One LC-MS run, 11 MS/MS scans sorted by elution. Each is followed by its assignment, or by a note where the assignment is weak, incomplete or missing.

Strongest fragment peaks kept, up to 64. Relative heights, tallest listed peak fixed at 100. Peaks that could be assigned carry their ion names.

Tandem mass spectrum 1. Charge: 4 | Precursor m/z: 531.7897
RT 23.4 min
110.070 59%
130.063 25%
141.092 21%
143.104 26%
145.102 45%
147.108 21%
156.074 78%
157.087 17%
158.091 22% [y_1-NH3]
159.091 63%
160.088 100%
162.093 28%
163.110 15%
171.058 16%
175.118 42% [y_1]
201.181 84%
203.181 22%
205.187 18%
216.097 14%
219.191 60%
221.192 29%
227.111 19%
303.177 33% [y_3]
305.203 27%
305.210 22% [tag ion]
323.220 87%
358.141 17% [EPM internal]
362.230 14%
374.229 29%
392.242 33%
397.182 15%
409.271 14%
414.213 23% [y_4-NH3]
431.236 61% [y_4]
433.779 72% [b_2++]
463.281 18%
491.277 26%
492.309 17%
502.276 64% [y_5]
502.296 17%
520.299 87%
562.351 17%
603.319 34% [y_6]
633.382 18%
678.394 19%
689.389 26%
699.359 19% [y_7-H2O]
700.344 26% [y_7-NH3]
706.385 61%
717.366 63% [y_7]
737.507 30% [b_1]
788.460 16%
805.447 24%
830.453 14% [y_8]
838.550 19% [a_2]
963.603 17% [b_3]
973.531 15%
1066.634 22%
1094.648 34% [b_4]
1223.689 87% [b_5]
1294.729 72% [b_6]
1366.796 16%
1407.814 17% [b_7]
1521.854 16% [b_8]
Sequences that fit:
* [iTRAQ8plex]-K[iTRAQ8plex]EPMEALNTAQGAR | probable

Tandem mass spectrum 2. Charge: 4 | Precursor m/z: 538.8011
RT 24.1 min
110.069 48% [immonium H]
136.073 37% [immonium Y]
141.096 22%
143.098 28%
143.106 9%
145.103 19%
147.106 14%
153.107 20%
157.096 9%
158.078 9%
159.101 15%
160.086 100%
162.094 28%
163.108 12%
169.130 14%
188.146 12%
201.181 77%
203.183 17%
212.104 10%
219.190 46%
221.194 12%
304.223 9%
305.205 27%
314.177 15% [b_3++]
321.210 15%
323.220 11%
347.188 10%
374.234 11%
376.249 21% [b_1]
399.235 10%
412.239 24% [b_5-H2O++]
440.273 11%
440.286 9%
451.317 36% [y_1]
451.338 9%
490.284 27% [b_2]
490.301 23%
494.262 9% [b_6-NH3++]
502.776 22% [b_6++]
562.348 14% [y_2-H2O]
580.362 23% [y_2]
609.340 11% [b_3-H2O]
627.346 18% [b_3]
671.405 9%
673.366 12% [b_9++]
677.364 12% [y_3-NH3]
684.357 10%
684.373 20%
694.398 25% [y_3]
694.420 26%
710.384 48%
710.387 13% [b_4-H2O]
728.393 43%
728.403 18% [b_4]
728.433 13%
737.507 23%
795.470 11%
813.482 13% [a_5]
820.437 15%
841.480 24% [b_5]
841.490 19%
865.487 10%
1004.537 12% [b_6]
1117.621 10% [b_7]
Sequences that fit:
* [iTRAQ8plex]-ANHTIYINNLNEK[iTRAQ8plex] | secure

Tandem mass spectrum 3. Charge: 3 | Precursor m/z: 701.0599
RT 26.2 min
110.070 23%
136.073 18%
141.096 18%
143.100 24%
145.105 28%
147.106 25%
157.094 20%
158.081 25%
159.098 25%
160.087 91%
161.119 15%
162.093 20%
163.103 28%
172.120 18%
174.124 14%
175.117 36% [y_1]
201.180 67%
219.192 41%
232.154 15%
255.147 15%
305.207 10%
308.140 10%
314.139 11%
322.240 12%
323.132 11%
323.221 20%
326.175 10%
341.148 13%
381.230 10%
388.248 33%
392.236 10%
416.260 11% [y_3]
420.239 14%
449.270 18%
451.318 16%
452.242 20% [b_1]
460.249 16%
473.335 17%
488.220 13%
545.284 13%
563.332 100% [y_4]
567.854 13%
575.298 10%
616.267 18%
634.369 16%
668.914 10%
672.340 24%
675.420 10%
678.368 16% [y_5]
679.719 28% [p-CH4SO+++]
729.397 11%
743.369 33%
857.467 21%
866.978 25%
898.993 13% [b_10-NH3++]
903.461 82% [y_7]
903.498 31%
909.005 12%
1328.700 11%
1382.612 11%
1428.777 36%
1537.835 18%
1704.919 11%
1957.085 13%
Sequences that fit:
* [iTRAQ8plex]-M[Oxidation]LSNK[iTRAQ8plex]PQDFQIR | secure

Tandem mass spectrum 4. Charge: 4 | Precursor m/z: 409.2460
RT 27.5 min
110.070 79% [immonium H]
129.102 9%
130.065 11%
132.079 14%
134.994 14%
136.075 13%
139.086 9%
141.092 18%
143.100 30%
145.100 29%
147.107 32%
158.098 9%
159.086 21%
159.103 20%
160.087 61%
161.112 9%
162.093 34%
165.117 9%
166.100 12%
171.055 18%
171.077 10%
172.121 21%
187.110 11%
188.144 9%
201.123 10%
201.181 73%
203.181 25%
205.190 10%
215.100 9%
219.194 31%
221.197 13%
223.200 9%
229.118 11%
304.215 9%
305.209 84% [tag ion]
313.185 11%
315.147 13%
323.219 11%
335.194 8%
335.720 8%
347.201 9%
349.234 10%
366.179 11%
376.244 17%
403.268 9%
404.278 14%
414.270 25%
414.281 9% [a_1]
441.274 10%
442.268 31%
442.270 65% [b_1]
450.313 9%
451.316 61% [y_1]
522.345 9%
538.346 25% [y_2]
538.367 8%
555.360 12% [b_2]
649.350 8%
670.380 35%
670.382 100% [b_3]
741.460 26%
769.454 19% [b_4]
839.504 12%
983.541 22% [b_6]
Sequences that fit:
* [iTRAQ8plex]-HLDVVDLSK[iTRAQ8plex] | secure

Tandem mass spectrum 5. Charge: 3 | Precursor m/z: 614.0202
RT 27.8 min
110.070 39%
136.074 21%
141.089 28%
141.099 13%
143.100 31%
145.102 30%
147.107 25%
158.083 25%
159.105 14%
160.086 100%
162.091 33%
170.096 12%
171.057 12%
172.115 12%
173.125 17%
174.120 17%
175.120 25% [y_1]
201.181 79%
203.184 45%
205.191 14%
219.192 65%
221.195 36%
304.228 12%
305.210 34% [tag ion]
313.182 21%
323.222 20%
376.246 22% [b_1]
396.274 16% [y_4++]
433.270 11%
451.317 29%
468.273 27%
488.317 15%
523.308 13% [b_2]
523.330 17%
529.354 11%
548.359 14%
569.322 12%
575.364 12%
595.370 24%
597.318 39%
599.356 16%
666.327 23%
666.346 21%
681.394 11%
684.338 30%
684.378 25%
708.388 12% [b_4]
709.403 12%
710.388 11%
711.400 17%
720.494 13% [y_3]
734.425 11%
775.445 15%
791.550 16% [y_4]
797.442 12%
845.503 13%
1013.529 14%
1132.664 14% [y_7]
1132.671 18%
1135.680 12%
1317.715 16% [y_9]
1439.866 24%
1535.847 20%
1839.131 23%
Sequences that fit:
* [iTRAQ8plex]-AFANPEDALK[iTRAQ8plex]R | probable

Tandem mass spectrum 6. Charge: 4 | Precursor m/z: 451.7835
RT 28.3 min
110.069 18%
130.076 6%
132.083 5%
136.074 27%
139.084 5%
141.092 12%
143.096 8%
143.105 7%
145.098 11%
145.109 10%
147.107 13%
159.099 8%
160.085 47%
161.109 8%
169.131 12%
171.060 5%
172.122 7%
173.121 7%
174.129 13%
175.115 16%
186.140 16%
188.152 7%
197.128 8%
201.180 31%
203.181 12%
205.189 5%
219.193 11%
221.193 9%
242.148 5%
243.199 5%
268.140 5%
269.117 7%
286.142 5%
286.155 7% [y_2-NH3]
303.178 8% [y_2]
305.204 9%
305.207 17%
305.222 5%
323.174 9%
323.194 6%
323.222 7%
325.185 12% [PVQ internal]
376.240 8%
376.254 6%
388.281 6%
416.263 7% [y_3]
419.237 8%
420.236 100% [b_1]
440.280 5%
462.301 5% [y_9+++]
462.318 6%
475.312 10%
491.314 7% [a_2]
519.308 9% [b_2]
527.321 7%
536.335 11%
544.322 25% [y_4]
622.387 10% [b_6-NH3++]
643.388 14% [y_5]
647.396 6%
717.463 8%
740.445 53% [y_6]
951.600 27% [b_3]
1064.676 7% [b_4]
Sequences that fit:
* [iTRAQ8plex]-DVK[iTRAQ8plex]LPVQLQR | secure

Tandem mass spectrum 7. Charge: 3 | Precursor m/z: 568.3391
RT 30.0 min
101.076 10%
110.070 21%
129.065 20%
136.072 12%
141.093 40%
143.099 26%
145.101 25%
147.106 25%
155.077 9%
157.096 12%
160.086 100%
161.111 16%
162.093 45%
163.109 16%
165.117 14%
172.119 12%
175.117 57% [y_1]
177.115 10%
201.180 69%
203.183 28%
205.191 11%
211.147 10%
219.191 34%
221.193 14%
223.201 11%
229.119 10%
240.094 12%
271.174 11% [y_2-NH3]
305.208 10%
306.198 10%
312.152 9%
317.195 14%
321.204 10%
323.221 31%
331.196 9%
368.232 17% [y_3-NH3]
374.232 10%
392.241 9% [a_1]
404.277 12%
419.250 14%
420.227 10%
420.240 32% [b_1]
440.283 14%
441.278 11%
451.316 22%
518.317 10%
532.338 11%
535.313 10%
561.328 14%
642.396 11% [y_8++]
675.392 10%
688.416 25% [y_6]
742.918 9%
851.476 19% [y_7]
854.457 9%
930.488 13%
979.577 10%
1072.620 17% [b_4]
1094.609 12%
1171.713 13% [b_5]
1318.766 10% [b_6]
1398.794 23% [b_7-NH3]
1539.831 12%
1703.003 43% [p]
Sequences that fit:
* [iTRAQ8plex]-DK[iTRAQ8plex]YGVFPLR | secure

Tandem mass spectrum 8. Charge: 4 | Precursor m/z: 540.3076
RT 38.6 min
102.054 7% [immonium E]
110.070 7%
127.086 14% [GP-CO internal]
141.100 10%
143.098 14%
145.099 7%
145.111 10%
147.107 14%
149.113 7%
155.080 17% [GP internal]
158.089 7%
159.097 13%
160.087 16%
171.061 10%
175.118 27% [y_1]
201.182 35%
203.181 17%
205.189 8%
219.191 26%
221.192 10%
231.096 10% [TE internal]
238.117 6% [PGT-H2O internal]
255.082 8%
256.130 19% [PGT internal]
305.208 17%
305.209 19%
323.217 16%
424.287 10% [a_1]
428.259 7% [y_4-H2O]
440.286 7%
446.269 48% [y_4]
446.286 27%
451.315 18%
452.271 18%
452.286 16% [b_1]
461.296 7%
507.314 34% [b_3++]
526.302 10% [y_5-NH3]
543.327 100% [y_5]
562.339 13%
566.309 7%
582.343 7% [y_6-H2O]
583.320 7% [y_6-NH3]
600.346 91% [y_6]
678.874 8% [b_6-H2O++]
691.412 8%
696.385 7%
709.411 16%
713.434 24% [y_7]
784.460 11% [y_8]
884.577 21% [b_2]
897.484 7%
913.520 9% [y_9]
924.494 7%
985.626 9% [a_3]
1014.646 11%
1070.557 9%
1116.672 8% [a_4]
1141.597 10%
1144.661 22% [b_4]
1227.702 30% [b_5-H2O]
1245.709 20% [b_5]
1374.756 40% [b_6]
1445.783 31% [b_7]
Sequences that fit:
* [iTRAQ8plex]-FK[iTRAQ8plex]EMTEALGPGTIR | secure

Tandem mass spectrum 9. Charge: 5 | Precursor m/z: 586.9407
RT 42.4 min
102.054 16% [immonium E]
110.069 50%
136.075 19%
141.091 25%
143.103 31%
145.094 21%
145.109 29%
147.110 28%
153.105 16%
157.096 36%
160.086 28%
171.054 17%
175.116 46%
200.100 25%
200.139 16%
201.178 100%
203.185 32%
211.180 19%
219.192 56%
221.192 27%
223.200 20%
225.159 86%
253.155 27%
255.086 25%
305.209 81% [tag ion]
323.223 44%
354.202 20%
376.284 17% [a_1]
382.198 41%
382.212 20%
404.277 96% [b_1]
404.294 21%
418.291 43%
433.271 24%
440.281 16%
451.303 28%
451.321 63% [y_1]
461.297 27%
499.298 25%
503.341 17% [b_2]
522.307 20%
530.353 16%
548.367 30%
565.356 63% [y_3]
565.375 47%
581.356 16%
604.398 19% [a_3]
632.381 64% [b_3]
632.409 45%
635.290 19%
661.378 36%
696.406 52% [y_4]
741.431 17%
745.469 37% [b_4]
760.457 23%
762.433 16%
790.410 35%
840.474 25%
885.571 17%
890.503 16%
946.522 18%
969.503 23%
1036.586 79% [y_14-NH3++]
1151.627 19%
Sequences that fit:
* [iTRAQ8plex]-VVELPK[iTRAQ8plex]TEEGLGFNIMGGK[iTRAQ8plex] | probable

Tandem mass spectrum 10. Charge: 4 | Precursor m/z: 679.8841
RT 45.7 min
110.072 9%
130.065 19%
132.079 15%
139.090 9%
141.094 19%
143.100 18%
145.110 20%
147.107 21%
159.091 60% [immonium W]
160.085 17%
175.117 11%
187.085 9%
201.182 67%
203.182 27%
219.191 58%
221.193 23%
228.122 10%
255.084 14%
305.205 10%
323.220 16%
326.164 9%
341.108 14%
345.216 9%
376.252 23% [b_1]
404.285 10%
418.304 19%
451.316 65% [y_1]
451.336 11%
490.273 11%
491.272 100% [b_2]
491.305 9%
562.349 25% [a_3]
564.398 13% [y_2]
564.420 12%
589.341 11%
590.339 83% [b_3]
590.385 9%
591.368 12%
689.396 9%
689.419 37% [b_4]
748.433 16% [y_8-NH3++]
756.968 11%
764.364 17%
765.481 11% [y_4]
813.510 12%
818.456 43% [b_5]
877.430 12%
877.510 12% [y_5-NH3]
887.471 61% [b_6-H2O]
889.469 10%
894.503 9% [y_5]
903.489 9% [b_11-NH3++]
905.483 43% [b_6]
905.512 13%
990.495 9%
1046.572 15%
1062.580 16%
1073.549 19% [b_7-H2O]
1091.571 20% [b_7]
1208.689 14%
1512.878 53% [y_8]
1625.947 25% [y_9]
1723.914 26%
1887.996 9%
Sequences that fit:
* [iTRAQ8plex]-ADVVESWIGEK[iTRAQ8plex]ENSLK[iTRAQ8plex] | secure

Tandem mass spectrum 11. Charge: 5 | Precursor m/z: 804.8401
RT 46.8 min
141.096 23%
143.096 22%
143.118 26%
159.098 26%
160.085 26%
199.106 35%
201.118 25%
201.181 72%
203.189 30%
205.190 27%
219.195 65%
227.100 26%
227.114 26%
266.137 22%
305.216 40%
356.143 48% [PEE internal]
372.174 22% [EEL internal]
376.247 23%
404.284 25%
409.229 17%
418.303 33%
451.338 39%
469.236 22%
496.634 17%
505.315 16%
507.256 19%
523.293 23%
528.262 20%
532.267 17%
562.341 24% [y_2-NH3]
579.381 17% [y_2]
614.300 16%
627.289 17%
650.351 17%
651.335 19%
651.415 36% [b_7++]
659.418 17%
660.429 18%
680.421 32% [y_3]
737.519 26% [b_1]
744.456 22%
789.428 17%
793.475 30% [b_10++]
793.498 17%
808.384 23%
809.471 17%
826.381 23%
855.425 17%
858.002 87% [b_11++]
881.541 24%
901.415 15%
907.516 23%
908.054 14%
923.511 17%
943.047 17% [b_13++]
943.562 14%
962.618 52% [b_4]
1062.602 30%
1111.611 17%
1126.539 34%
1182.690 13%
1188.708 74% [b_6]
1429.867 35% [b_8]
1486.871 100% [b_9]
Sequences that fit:
* [iTRAQ8plex]-K[iTRAQ8plex]GPAPELQGVEVALAPEELELDPM[Oxidation]AMTQK[iTRAQ8plex] | uncertain
* [iTRAQ8plex]-K[iTRAQ8plex]GPAPELQGVEVALAPEELELDPMAM[Oxidation]TQK[iTRAQ8plex] | outside chance
Same sequence; the site is what is uncertain.

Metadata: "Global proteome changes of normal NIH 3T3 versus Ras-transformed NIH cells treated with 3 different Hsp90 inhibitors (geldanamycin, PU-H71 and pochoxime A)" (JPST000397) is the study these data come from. This one is from Mus musculus. Conditions of this sample: material: cultured fibroblast cells; time: 24 h treatment; medium: DMEM with 10% fetal bovine serum; mixed in run: normal NIH-3T3 and Ras-transformed NIH-3T3 cells treated with vehicle (DMSO), geldanamycin, PU-H71 or pochoxime A. The enzyme used for digestion was trypsin. Spectra were acquired on TripleTOF 5600.